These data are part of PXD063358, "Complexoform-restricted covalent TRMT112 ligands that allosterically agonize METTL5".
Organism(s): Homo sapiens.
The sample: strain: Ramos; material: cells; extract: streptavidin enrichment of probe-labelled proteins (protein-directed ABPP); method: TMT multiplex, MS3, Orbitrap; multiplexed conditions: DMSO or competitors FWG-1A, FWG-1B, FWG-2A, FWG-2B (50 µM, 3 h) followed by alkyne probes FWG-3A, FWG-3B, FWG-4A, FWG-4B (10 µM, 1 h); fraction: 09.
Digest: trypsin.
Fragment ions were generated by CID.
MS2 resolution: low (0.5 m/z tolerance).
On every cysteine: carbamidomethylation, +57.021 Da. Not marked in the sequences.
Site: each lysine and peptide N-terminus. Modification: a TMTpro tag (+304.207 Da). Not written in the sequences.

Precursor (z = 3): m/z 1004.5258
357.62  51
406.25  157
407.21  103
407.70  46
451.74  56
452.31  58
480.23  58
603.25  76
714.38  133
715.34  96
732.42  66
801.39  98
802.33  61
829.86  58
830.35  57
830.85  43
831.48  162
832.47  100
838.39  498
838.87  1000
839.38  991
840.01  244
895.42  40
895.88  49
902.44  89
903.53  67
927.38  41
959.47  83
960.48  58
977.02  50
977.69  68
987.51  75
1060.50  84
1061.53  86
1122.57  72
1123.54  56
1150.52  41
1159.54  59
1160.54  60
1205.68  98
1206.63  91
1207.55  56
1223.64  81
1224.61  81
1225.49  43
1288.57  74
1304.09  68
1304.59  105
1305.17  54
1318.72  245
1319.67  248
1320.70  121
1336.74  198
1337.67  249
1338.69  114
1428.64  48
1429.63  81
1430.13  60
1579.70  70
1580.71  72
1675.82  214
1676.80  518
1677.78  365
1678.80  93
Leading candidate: TPQTVAGYTIPPGHQVCVSPTVNQR, probability 99%
Mods: only the fixed ones
Molecular formula: C125[13C]7H212N36[15N]2O40S
Mass error: -2.1 ppm
Bond coverage: 12 of 24
Protein: Lanosterol 14-alpha demethylase (CYP51A1, Q16850)
Position in protein: 392-416
Protein's organism: Homo sapiens
Neutral mass: 3010.556 Da
Order not shown by the fragments: P2-T4, P11-Q15, C17-V18, P20-R25
Matched peaks:
357.62  51 <n/a>
406.25  157 <b1+>
407.21  103 <n/a>
407.70  46 <n/a>
451.74  56 <n/a>
452.31  58 <n/a>
480.23  58 <n/a>
603.25  76 <n/a>
714.38  133 <y6+>
715.34  96 <n/a>
732.42  66 <b4+>
801.39  98 <y7+>
802.33  61 <y7+ 13C>
829.86  58 <n/a>
830.35  57 <n/a>
830.85  43 <n/a>
831.48  162 <b5+>
832.47  100 <b5+ 13C>
838.39  498 <n/a>
838.87  1000 <y15++>
839.38  991 <n/a>
840.01  244 <n/a>
895.42  40 <y16++>
895.88  49 <n/a>
902.44  89 <b6+>
903.53  67 <n/a>
927.38  41 <n/a>
959.47  83 <b7+>
960.48  58 <b7+ 13C>
977.02  50 <b16++>
977.69  68 <n/a>
987.51  75 <n/a>
1060.50  84 <y9+>
1061.53  86 <n/a>
1122.57  72 <b8+>
1123.54  56 <b8+ 13C>
1150.52  41 <n/a>
1159.54  59 <y10+>
1160.54  60 <n/a>
1205.68  98 <b9-H2O+>
1206.63  91 <n/a>
1207.55  56 <n/a>
1223.64  81 <b9+>
1224.61  81 <n/a>
1225.49  43 <n/a>
1288.57  74 <n/a>
1304.09  68 <n/a>
1304.59  105 <n/a>
1305.17  54 <n/a>
1318.72  245 <b10-H2O+>
1319.67  248 <b10-NH3+>
1320.70  121 <b10-NH3+ 13C>
1336.74  198 <b10+>
1337.67  249 <n/a>
1338.69  114 <n/a>
1428.64  48 <n/a>
1429.63  81 <n/a>
1430.13  60 <n/a>
1579.70  70 <n/a>
1580.71  72 <n/a>
1675.82  214 <y15+>
1676.80  518 <n/a>
1677.78  365 <n/a>
1678.80  93 <n/a>